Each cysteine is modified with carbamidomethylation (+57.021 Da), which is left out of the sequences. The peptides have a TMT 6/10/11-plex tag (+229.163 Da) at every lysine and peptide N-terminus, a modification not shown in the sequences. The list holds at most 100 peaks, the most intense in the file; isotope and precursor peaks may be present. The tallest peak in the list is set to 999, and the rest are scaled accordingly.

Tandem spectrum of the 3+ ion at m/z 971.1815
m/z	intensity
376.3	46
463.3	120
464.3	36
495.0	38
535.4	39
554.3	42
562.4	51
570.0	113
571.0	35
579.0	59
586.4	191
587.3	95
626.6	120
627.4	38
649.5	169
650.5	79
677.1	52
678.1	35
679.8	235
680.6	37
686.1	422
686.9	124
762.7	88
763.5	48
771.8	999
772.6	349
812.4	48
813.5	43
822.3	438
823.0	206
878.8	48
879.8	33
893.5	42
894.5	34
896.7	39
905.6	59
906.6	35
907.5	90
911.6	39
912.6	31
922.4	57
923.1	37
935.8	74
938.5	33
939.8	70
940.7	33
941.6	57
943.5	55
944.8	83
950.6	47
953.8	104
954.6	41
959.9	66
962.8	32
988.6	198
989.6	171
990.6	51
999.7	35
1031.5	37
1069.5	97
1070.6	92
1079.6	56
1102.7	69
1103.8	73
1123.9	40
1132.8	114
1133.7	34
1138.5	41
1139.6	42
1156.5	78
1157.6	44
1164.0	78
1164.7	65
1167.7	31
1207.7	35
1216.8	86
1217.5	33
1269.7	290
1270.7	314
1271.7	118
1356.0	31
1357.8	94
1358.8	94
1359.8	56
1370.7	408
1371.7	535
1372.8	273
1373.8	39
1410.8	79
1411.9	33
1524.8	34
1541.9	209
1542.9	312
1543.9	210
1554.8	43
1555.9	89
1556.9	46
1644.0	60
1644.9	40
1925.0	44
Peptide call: EGGLPEEQSLTPSPSANPEISVSK 0.99
Mods: only the fixed ones
Elemental formula: C120[13C]8H209N29[15N]2O45
Theoretical neutral mass: 2910.5228 Da
Error: -0.0 ppm
Intensity explained: 47%
Cleavages seen: 14 of 23
Protein match: LIM and calponin homology domains-containing protein 1 (Limch1, Q3UH68)
Measured neutral mass: 2910.523 Da
Explained peaks: 376.3: y1, 463.3: y2, 562.4: y3, 649.5: y4, 988.6: y7, 495.0: y7++, 1102.7: y8, 1357.8: y11, 679.8: y11++, 1541.9: y13, 771.8: y13++, 822.3: y14++, 586.4: b4, 812.4: b6, 941.6: b7, 1069.5: b8, 1156.5: b9, 1269.7: b10, 1370.7: b11, 686.1: b11++, 1554.8: b13, 905.6: b16++, 1524.8: y13-NH3, 1138.5: b9-H2O, 1139.6: b9-NH3, 953.8: b17-H2O++, 762.7: y5 or y13-H2O++, 464.3: y2 iso1, 587.3: b4 iso1, 650.5: y4 iso1, 1157.6: b9 iso1, 1358.8: y11 iso1

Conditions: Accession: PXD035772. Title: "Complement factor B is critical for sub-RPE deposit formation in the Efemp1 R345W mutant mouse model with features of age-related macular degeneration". The specimen is from Mus musculus. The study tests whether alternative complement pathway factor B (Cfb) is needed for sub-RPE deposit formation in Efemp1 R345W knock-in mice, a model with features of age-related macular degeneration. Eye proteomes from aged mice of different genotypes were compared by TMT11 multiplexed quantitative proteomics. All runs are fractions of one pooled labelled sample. Proteolysis was carried out with trypsin. Acquisition: CID on Orbitrap Fusion Lumos. Fragment m/z values are accurate only to about 0.5.